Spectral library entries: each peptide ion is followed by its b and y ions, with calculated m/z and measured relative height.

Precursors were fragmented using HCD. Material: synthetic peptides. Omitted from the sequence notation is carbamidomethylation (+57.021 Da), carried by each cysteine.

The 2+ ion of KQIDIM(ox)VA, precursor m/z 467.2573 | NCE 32
m/z 189.123 I 23 y2
m/z 257.161 I 3 b2
m/z 336.159 I 4 y3
m/z 370.245 I 8 b3
m/z 373.199 I 8 b6^2
m/z 485.272 I 27 b4
m/z 598.356 I 100 b5
m/z 745.391 I 37 b6
m/z 844.460 I 2 b7

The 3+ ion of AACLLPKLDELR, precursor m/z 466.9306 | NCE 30
m/z 143.081 I 23 b2
m/z 175.119 I 5 y1
m/z 288.203 I 20 y2
m/z 303.112 I 17 b3
m/z 416.196 I 3 b4
m/z 417.246 I 13 y3
m/z 435.756 I 99 y7^2
m/z 492.298 I 37 y8^2
m/z 532.273 I 16 y4
m/z 548.840 I 16 y9^2
m/z 628.855 I 47 y10^2
m/z 645.357 I 32 y5
m/z 664.374 I 19 y11^2
m/z 773.452 I 14 y6
m/z 870.504 I 100 y7
m/z 983.588 I 13 y8
m/z 1096.672 I 1 y9

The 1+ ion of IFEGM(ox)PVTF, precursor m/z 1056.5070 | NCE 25
m/z 261.160 I 4 b2
m/z 267.134 I 13 y2
m/z 390.202 I 4 b3
m/z 447.224 I 7 b4
m/z 463.255 I 100 y4
m/z 594.259 I 62 b5
m/z 610.291 I 8 y5
m/z 667.312 I 4 y6
m/z 691.312 I 5 b6
m/z 790.380 I 35 b7
m/z 796.355 I 5 y7
m/z 891.428 I 15 b8
m/z 943.423 I 3 y8